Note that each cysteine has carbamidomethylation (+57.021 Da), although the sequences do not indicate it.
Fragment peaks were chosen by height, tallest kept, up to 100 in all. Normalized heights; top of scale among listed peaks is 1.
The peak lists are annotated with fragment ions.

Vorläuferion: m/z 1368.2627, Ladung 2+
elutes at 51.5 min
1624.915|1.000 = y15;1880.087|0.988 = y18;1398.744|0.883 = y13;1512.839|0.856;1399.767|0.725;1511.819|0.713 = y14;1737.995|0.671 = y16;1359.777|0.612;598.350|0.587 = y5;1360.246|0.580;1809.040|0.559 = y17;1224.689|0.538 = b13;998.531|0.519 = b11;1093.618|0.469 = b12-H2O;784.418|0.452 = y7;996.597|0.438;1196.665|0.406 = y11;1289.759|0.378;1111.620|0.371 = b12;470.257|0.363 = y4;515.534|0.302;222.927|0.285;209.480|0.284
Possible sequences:
* SALQNAASIAALLLTTEALVADKPEPK 0.90
Modifications: none | Precursor mass error: -0.3 ppm | Explained intensity: 66% | Bond coverage: 10 of 26 | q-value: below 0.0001 | Protein: Chaperonin GroEL (groEL2, A0A0D8FX83) | Residues: 501-527 | Organism: Ferrimicrobium acidiphilum

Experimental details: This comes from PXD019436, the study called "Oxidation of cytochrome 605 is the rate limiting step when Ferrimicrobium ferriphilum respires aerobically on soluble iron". Organism: Ferrimicrobium acidiphilum DSM 19497. Sample conditions: strain: DSM 19497; material: cells. Enzyme: trypsin. Precursors were fragmented using HCD; instrument: Orbitrap Fusion.